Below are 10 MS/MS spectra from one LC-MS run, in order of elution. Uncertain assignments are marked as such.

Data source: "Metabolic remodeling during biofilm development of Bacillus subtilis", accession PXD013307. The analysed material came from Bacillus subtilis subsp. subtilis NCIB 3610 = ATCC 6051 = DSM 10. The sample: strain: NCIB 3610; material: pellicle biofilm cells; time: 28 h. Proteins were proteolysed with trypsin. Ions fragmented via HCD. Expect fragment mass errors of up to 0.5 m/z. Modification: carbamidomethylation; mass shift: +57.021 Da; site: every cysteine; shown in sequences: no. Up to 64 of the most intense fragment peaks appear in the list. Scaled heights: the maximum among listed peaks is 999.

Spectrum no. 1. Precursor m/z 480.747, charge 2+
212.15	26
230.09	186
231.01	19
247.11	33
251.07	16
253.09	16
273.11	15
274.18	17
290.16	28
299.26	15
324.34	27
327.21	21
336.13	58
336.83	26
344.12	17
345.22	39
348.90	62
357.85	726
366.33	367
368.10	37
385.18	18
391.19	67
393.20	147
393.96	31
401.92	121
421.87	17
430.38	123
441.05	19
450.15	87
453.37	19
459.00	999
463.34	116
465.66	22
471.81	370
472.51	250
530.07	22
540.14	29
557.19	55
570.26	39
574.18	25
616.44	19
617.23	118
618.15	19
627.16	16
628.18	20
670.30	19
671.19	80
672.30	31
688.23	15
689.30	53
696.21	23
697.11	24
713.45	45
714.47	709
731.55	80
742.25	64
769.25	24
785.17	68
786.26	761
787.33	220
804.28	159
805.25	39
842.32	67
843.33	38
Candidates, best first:
- TGAPSRTDR - 95%
Calculated mass: 959.4785 Da
Peak assignments: 290.16 = y2 +DR; 391.19 = y3 +T; 731.55 = y6 +PSR; 366.33 = y6++; 401.92 = y7++ +A; 430.38 = y8++ +G; 230.09 = b3 +TGA; 327.21 = b4 +P; 570.26 = b6 +SR; 671.19 = b7 +T; 786.26 = b8 +D; 617.23 = y5-NH3; 713.45 = y6-H2O; 842.32 = y8-NH3; 212.15 = b3-H2O; 769.25 = b8-NH3; 471.81 = parent-H2O++; 618.15 = y5-NH3 isotope; 672.30 = b7 isotope; 787.33 = b8 isotope; 843.33 = y8-NH3 isotope

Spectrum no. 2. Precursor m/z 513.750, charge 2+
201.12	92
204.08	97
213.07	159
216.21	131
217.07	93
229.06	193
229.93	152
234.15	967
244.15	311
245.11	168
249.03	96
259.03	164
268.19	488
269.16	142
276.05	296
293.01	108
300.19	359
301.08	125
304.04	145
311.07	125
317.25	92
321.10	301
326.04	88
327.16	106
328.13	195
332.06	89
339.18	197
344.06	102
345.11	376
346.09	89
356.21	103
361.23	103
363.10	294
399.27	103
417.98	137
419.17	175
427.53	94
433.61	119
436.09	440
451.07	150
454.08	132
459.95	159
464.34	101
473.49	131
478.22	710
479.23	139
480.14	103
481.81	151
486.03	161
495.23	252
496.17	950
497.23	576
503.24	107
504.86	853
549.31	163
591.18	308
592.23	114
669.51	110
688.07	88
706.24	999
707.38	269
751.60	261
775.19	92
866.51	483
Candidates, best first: unknown

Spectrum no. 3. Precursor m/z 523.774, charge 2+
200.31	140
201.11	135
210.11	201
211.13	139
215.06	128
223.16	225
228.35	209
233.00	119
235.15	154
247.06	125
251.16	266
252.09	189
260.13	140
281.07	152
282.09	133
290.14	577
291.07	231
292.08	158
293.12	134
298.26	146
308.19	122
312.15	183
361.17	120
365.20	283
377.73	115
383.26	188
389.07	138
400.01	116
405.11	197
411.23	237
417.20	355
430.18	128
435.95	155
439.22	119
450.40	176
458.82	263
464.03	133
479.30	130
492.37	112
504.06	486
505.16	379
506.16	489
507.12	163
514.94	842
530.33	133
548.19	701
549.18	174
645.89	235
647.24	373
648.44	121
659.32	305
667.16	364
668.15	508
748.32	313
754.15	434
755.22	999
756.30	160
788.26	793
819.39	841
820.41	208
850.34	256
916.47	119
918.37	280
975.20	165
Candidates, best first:
- QVATVMANGR - 95%
Calculated mass: 1045.5339 Da
Peak assignments: 417.20 = y4; 548.19 = y5 +M; 647.24 = y6 +V; 748.32 = y7 +T; 819.39 = y8 +A; 918.37 = y9 +V; 215.06 = y2-NH3; 210.11 = b2-H2O; 281.07 = b3-H2O; 514.94 = parent-H2O++; 549.18 = y5 isotope; 648.44 = y6 isotope; 820.41 = y8 isotope

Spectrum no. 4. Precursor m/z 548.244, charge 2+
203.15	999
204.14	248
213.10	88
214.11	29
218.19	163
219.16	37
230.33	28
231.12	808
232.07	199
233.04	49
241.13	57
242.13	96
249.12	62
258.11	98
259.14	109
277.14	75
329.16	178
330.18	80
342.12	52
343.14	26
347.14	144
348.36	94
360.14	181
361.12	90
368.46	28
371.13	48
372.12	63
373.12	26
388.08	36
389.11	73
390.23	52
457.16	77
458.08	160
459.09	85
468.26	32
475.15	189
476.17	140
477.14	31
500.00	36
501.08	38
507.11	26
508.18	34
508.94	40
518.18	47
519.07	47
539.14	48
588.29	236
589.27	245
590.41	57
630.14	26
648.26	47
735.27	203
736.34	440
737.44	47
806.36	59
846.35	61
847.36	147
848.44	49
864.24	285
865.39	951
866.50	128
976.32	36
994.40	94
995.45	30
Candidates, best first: not identified

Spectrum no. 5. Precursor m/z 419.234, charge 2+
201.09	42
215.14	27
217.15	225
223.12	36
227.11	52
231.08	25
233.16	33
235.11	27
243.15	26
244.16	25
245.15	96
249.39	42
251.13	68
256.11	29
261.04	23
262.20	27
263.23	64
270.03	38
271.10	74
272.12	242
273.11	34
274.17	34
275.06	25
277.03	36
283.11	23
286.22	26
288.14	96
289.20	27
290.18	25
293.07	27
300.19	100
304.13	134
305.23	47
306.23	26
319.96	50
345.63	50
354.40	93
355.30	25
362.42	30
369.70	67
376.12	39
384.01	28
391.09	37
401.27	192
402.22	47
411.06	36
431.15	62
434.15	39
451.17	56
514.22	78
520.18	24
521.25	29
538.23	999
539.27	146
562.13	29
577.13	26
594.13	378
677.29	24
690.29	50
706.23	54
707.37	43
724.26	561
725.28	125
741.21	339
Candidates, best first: unknown

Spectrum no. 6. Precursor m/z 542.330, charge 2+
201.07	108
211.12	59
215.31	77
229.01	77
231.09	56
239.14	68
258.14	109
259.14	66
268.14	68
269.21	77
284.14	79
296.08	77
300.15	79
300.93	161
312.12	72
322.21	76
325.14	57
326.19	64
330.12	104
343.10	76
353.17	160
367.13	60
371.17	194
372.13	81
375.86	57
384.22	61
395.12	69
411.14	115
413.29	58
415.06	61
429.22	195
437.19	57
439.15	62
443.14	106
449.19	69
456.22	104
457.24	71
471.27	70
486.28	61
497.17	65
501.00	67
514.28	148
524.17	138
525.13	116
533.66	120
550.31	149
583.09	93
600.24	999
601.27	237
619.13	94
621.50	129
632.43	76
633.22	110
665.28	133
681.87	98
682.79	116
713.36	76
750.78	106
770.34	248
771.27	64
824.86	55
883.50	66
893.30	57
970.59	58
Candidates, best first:
- LSIGIPAVTGR - 80%
Peak assignments: 600.24 = y6; 300.93 = y6++; 713.36 = y7 +I; 770.34 = y8 +G; 883.50 = y9 +I; 970.59 = y10 +S; 201.07 = b2 +LS; 371.17 = b4 +IG; 296.08 = b3-H2O; 353.17 = b4-H2O; 343.10 = a4; 456.22 = a5; 601.27 = y6 isotope; 771.27 = y8 isotope

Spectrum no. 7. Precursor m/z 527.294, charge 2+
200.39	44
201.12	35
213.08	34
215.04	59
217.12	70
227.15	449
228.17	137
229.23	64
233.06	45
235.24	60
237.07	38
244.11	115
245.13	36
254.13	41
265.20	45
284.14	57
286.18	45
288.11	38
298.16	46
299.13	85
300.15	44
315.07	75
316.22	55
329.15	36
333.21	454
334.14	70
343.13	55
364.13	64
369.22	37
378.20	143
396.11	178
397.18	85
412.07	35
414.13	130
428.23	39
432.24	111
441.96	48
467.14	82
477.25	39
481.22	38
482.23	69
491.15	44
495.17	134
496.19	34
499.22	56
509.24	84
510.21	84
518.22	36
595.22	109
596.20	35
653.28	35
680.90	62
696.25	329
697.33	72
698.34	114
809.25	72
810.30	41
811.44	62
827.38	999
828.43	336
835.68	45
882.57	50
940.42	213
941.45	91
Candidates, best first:
- LLMTYVWK - 95%
Calculated mass: 1052.5729 Da
Peak assignments: 333.21 = y2 +WK; 432.24 = y3 +V; 595.22 = y4 +Y; 298.16 = y4++; 696.25 = y5 +T; 827.38 = y6 +M; 940.42 = y7 +L; 227.15 = b2 +LL; 414.13 = y3-H2O or y6++; 596.20 = y4 isotope; 697.33 = y5 isotope; 828.43 = y6 isotope; 941.45 = y7 isotope

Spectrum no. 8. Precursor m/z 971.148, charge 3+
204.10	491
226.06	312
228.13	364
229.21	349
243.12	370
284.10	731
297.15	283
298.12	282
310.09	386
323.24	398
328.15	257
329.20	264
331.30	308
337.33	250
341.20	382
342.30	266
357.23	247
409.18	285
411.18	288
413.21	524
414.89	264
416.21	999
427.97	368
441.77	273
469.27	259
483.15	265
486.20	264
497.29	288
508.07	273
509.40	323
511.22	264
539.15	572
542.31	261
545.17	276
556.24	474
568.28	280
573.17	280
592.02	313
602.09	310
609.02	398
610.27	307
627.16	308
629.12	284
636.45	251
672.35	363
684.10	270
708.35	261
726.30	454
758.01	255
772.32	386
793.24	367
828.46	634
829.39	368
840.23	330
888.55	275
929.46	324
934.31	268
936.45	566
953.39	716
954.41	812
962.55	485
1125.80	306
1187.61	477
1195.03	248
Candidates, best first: unidentified

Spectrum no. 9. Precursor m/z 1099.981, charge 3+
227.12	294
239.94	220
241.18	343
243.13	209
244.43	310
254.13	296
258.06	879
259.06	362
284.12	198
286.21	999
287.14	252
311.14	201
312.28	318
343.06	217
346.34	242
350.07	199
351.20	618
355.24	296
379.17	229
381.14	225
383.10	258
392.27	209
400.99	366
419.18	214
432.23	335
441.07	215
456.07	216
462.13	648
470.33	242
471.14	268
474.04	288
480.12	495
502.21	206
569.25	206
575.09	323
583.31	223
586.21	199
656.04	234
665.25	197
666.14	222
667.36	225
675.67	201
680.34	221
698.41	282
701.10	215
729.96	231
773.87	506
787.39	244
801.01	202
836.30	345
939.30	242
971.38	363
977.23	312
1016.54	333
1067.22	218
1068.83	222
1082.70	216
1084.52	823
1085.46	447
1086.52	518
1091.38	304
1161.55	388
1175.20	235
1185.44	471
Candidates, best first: no reliable match

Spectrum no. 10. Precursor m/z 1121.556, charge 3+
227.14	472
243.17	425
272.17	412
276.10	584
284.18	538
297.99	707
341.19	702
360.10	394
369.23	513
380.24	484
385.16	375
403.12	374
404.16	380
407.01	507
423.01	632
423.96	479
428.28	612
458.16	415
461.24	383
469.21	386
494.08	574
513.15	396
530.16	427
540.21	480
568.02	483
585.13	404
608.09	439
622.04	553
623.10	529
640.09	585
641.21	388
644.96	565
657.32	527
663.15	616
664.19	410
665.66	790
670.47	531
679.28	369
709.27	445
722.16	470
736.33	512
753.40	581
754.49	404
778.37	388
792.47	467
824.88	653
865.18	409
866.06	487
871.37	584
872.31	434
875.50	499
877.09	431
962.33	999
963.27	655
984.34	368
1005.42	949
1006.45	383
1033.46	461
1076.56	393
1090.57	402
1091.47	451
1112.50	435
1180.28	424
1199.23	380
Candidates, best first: not identified